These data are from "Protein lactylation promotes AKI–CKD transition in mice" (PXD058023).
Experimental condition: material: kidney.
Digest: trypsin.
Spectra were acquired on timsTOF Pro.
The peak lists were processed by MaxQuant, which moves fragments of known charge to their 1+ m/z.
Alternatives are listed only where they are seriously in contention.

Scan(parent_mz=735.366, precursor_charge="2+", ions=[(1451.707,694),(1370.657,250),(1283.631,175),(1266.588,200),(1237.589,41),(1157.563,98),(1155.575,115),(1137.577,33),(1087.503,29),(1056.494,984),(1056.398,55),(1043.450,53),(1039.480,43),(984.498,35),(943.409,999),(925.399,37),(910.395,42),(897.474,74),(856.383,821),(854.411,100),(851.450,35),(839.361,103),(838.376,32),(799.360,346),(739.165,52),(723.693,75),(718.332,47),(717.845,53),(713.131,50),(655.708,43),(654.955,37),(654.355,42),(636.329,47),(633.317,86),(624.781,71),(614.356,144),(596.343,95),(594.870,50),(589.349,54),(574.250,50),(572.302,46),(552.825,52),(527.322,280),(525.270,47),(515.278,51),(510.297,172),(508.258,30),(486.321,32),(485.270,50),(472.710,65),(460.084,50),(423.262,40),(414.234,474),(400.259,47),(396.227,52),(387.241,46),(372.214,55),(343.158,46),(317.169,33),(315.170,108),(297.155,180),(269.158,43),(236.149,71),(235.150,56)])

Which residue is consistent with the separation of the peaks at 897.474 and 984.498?
Observed difference: 87.024. Matching residue: serine (S). Residue mass: 87.032.

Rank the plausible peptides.
VSQVLSGPESDHSK, confident, 99%

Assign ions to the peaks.
943.409 is y9; 1056.494 is y10; 856.383 is y8; 414.234 is b4; 799.360 is y7; 527.322 is b5; 1370.657 is y13; 1266.588 is y12-NH3; 297.155 is b3-H2O; 1283.631 is y12; 510.297 is b5-NH3; 614.356 is b6; 1155.575 is y11; 315.170 is b3; 839.361 is y8-NH3; 596.343 is b6-H2O; 633.317 is y12-H2O²⁺; 897.474 is b9; 396.227 is b4-H2O; 1039.480 is y10-NH3; 654.355 is b7-NH3; 925.399 is y9-H2O; 984.498 is b10; 838.376 is y8-H2O

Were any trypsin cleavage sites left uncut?
The peptide contains none.

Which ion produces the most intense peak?
The peak at m/z 943.409 comes from y9, that is, the last 9 residues (SGPESDHSK), charge 1+.

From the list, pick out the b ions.
b3, b4, b5, b6, b9 and b10.